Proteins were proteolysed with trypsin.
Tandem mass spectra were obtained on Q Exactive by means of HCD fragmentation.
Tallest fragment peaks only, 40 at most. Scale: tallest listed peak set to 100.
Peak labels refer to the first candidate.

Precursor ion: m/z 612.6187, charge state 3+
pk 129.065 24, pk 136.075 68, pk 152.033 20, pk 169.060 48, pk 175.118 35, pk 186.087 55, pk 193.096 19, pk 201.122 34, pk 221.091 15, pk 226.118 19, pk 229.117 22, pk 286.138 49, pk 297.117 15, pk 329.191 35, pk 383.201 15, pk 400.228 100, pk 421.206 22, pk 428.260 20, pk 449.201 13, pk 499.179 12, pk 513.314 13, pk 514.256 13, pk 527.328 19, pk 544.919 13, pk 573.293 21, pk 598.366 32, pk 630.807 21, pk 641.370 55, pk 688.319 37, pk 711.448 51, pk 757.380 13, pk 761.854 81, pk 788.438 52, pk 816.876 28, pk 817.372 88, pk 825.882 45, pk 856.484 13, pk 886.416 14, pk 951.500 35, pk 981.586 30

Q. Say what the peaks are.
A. 175.12 y1 +R, 400.23 y3 +PQ, 513.31 y4 +I, 641.37 y6 +GA, 788.44 y7 +F, 951.50 y8 +Y, 573.29 y9²⁺ +H(+57.02), 630.81 y10²⁺ +D, 688.32 y11²⁺ +D, 761.85 y12²⁺ +F, 825.88 y13²⁺ +Q, 186.09 b2 +GQ, 383.20 y3-NH3, 816.88 y13-H2O²⁺, 817.37 y13-NH3²⁺, 169.06 b2-NH3, 297.12 b3-NH3, 129.07 int. GA, 226.12 int. PQ, 136.08 immonium Y

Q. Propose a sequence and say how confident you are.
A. GQQFDDH(+57.02)YFGAIPQR
How sure: 90%

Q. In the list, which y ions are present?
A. y1, y3, y4, y6, y7, y8, y9, y10, y11, y12 and y13.

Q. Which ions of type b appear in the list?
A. b2.